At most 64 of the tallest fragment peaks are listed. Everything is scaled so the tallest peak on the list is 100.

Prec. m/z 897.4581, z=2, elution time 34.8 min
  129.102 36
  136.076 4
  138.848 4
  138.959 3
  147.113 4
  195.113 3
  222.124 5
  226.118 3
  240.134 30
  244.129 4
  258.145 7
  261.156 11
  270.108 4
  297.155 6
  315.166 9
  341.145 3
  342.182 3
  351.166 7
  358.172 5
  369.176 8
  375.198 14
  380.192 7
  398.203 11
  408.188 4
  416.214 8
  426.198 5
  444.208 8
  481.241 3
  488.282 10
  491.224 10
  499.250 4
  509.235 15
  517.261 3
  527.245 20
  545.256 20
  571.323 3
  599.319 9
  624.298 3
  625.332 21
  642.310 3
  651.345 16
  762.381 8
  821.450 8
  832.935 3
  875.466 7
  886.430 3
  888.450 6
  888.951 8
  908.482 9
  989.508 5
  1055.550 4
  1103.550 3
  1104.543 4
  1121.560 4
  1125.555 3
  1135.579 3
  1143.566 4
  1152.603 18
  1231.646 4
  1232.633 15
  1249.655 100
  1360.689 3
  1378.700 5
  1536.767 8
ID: EKGTEPPFSGIYLNNK
Match probability: 99%
Molecular formula: C81H124N20O26
Monoisotopic mass: 1792.8996 Da
Error: +1.2 ppm
Intensity explained: 78%
Cleavages seen: 14 of 15
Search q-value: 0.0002
Protein match: Methionine-R-sulfoxide reductase B2, mitochondrial (MSRB2, Q9Y3D2)
Protein positions: 68-83
Taxon: Homo sapiens
Measured neutral mass: 1792.902 Da
Fragment annotation:
  129.102 36 "y1-H2O"
  136.076 4 "imm(Y)"
  138.848 4 "n/a"
  138.959 3 "n/a"
  147.113 4 "y1"
  195.113 3 "int(PP)"
  222.124 5 "n/a"
  226.118 3 "n/a"
  240.134 30 "b2-H2O"
  244.129 4 "y2-NH3"
  258.145 7 "b2"
  261.156 11 "y2"
  270.108 4 "n/a"
  297.155 6 "b3-H2O"
  315.166 9 "b3"
  341.145 3 "n/a"
  342.182 3 "int(PPF)"
  351.166 7 "n/a"
  358.172 5 "y3-NH3"
  369.176 8 "n/a"
  375.198 14 "y3"
  380.192 7 "n/a"
  398.203 11 "b4-H2O"
  408.188 4 "n/a"
  416.214 8 "b4"
  426.198 5 "n/a"
  444.208 8 "n/a"
  481.241 3 "n/a"
  488.282 10 "y4"
  491.224 10 "n/a"
  499.250 4 "n/a"
  509.235 15 "n/a"
  517.261 3 "a5"
  527.245 20 "b5-H2O"
  545.256 20 "b5"
  571.323 3 "n/a"
  599.319 9 "int(PPFSGI)"
  624.298 3 "b6-H2O"
  625.332 21 "y11²⁺"
  642.310 3 "b6"
  651.345 16 "y5"
  762.381 8 "n/a"
  821.450 8 "y7"
  832.935 3 "y15²⁺"
  875.466 7 "n/a"
  886.430 3 "b8"
  888.450 6 "precursor-H2O²⁺"
  888.951 8 "precursor-NH3²⁺"
  908.482 9 "y8"
  989.508 5 "n/a"
  1055.550 4 "y9"
  1103.550 3 "n/a"
  1104.543 4 "n/a"
  1121.560 4 "n/a"
  1125.555 3 "b11-H2O"
  1135.579 3 "y10-NH3"
  1143.566 4 "b11"
  1152.603 18 "y10"
  1231.646 4 "y11-H2O"
  1232.633 15 "y11-NH3"
  1249.655 100 "y11"
  1360.689 3 "y12-H2O"
  1378.700 5 "y12"
  1536.767 8 "y14"

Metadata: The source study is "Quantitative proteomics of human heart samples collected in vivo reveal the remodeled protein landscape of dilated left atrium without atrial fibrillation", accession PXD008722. Sample source (organism): Homo sapiens. Sample details: material: right atrium biopsy; clinical group: mitral valve regurgitation; fraction: 7. Proteins were proteolysed with trypsin. These are HCD spectra acquired on Q Exactive.